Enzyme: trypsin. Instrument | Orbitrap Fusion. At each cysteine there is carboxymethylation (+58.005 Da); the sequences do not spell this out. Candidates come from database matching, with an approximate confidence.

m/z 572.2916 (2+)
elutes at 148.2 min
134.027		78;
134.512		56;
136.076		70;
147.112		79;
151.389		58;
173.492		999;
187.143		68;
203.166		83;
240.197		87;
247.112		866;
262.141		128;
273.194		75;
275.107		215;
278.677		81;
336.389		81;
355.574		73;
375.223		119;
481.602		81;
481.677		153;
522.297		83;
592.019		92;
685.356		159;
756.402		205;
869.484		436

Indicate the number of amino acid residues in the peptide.
9 amino acid residues.

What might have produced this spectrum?
1. CLLAYFLDK (firm, 99%)

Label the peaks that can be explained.
147.112 y1+ | 262.141 y2+ | 375.223 y3+ | 522.297 y4+ | 685.356 y5+ | 756.402 y6+ | 869.484 y7+ | 275.107 b2+ | 134.027 a1+ | 247.112 a2+ | 136.076 immonium Y

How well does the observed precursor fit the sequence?
The deviation from the calculated m/z of 572.2914 is +0.4 ppm.

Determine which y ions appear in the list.
y1, y2, y3, y4, y5, y6 and y7.